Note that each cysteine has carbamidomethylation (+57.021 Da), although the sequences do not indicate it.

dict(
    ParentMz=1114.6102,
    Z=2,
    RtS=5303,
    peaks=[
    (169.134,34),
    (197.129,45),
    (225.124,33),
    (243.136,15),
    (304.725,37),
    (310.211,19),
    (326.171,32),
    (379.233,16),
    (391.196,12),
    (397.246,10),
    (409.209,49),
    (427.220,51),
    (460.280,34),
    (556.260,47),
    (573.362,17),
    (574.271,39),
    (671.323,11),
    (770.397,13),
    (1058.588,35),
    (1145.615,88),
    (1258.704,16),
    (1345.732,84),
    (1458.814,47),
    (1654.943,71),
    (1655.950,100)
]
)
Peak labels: [(1655.950, "y16 iso1"), (1145.615, "y11"), (1345.732, "y13"), (1654.943, "y16"), (427.220, "b4-H2O"), (1458.814, "y14"), (556.260, "b5-H2O"), (197.129, "int PV"), (574.271, "b5"), (1058.588, "y10"), (169.134, "int PV-CO"), (460.280, "y4"), (225.124, "b2-H2O"), (326.171, "b3-H2O"), (310.211, "int PVI"), (573.362, "y5"), (1258.704, "y12"), (243.136, "b2"), (770.397, "b7"), (671.323, "b6"), (397.246, "int PVIS")]
Top candidate: [Acetyl]-LSTTEPVISISSNNAVIELAK (strong)
Mods: acetylation on the N-terminus | Elemental formula: C97H166N24O35 | Precursor mass error: +5.0 ppm | Matched intensity: 88% | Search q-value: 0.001 | From protein: Protein kintoun (DNAAF2, Q9NVR5) | Location: 580-600 | Organism: Homo sapiens | Observed mass: 2227.206 Da

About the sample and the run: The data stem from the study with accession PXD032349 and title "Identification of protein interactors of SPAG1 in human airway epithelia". Organism: Homo sapiens. enzyme=trypsin. Acquired on Q Exactive HF with HCD.